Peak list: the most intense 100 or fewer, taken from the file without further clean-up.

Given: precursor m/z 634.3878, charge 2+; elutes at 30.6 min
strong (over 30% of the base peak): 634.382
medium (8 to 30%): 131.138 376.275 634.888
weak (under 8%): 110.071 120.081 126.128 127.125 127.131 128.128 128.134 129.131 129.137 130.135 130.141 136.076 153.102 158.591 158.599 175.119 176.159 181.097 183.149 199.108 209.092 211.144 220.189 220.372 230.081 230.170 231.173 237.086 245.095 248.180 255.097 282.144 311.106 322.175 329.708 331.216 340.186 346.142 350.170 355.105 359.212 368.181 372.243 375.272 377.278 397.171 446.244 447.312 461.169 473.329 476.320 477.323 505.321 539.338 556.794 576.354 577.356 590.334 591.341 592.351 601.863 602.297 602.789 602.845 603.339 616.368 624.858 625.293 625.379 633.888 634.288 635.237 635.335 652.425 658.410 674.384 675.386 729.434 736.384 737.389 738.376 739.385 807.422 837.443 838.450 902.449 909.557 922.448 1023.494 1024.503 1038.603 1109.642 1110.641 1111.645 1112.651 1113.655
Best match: [TMT6plex]-ESGLIYK[TMT6plex] [0.99]
Theoretical neutral mass: 1266.7589 Da
Error: +1.7 ppm
Intensity explained: 65%
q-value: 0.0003
Measured neutral mass: 1266.761 Da
Stretches of unproven order: G3-L4
Matched peaks: 126.128 reporter | 127.125 reporter | 127.131 reporter | 128.128 reporter | 128.134 reporter | 129.131 reporter | 129.137 reporter | 130.135 reporter | 130.141 reporter | 131.138 reporter | 136.076 imm Y | 230.170 cleaved tag | 231.173 cleaved tag iso1 | 331.216 a(1) | 359.212 b(1) | 376.275 y(1) | 377.278 y(1) iso1 | 446.244 b(2) | 539.338 y(2) | 625.379 precursor-H2O++ | 634.382 precursor++ | 634.888 precursor++ iso1 | 652.425 y(3) | 729.434 b(5) | 909.557 y(6)

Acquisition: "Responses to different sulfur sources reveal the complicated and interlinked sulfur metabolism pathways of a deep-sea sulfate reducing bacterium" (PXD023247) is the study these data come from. The analysed material came from Oceanidesulfovibrio marinus. The protease here was trypsin. The spectra come from Q Exactive Plus, and fragmentation was by HCD.